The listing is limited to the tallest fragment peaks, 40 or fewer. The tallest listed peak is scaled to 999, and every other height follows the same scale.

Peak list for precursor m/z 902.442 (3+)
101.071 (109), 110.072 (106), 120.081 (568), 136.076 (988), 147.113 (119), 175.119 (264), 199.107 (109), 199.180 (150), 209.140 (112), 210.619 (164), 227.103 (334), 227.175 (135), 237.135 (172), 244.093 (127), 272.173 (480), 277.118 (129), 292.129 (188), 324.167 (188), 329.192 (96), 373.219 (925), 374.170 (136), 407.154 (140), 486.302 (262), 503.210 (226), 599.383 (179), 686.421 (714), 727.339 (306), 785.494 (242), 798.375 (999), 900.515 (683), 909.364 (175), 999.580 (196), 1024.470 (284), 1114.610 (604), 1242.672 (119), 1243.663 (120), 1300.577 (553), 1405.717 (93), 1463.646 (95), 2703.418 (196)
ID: HVSPYE(+14.02)APEFEYQDVDVSLITPR
P(correct): 85%
Formula: C123H181N29O40
Monoisotopic mass: 2704.3021 Da
Bond coverage: 17 of 22
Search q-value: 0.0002
Source protein: Succinate dehydrogenase flavoprotein subunit (sdhA, P08065)
Protein's organism: Bacillus subtilis
Peak identities: {"b7": 798.375, "immonium Y": 136.076, "y3": 373.219, "y6": 686.421, "y8": 900.515, "y10": 1114.610, "immonium F": 120.081, "b11": 1300.577, "y2": 272.173, "int(PE)": 227.103, "b6": 727.339, "b9": 1024.470, "y1": 175.119, "y4": 486.302, "y7": 785.494, "int(PEFE)": 503.210, "y9": 999.580, "int(YQ)": 292.129, "b3": 324.167, "y5": 599.383, "b2": 237.135, "int(LI-CO)": 199.180, "int(YQD)": 407.154, "int(PEF)": 374.170, "int(LI)": 227.175, "int(EF)": 277.118, "int(QD)": 244.093, "y11": 1242.672, "a2": 209.140, "immonium Q": 101.071, "int(TP)": 199.107, "immonium H": 110.072, "b12": 1463.646, "y12": 1405.717}

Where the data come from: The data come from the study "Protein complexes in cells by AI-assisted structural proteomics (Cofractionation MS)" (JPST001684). Sampled organism(s): Bacillus subtilis subsp. subtilis str. 168. Conditions of this sample: strain: 168. Peptides were produced with trypsin as the protease. MS used: Q Exactive.